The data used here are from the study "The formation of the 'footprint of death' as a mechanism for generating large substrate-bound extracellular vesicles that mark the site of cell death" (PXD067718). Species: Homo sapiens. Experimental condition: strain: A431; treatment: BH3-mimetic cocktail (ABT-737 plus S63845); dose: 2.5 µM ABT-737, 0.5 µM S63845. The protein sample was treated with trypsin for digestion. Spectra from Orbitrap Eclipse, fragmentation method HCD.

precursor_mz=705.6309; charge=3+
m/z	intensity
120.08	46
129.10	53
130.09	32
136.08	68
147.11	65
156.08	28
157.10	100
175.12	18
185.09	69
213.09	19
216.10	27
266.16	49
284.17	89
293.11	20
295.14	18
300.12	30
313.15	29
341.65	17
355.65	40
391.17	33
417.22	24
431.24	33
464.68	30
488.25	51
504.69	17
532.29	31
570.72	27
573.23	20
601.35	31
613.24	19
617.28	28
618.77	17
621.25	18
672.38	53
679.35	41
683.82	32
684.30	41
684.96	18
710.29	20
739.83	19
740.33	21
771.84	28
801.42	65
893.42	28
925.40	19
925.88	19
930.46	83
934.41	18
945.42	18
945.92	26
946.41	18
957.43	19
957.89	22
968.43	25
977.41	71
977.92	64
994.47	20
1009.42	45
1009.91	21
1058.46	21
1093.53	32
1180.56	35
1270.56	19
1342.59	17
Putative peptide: PSQMEHAM[Oxidation]ETM[Oxidation]MFTFHK, possible, 60% or PSQMEHAM[Oxidation]ETMM[Oxidation]FTFHK, unlikely, 35%
Too few site-determining ions to place the modification firmly.
Protein: Protein S100-A10 (S100A10, P60903) | Species: Homo sapiens | Precursor neutral mass: 2113.871 Da
Marked peaks (best match): 157.10 -> a2, 284.17 -> y2, 185.09 -> b2, 147.11 -> y1, 129.10 -> y1-H2O, 266.16 -> y2-H2O, 120.08 -> Imm-F, 1009.42 -> y16^2, 679.35 -> y5, 684.30 -> prec-CH4SO^3, 355.65 -> b6^2, 391.17 -> b7^2, 431.24 -> y3, 130.09 -> y1-NH3, 532.29 -> y4, 464.68 -> b8^2, 313.15 -> b3, 771.84 -> y12^2, 570.72 -> b10-H2O^2, 740.33 -> y12-CH4SO^2 M+1, 994.47 -> y8-CH4SO, 573.23 -> b5, 710.29 -> b6, 1270.56 -> y10-CH4SO, 957.43 -> y7, 739.83 -> y12-CH4SO^2, 295.14 -> b3-H2O